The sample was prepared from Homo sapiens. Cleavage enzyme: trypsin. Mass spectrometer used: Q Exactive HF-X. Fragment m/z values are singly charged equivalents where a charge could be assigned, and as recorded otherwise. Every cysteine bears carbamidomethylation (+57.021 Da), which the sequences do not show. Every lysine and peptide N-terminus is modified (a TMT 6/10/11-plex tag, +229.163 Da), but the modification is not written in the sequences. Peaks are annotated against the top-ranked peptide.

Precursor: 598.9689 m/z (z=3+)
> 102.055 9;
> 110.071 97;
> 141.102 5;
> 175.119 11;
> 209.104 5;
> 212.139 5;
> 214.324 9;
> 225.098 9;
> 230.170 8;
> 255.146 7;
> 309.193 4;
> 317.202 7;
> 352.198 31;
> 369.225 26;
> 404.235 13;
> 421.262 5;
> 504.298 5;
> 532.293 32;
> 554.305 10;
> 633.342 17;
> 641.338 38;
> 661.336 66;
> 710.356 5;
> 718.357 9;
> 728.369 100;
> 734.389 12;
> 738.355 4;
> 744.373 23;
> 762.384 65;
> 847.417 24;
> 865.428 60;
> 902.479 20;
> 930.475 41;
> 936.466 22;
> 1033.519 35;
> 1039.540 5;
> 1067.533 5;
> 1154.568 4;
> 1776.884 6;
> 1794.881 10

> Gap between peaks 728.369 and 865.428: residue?
A difference of 137.059 is observed; it matches histidine (H), residue mass 137.059.

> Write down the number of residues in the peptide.
Residues: 15.

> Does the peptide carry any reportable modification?
No, nothing to report.

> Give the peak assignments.
175.12 -> y1, 369.23 -> y3, 554.31 -> y5, 641.34 -> y6, 728.37 -> y7, 865.43 -> y8, 936.47 -> y9, 1033.52 -> y10, 317.20 -> b1, 404.24 -> b2, 532.29 -> b3, 661.34 -> b4, 762.38 -> b5, 930.48 -> b7, 1067.53 -> b8, 1154.57 -> b9, 255.15 -> y2-17, 352.20 -> y3-17, 710.36 -> y7-18, 847.42 -> y8-18, 744.37 -> b5-18, 504.30 -> a3, 633.34 -> a4, 734.39 -> a5, 902.48 -> a7, 1039.54 -> a8, 209.10 -> int. AH, 225.10 -> int. HS, 102.06 -> Imm-E, 110.07 -> Imm-H, 230.17 -> whole tag

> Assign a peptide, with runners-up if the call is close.
1. SSQETPAHSSGQPPR - 99%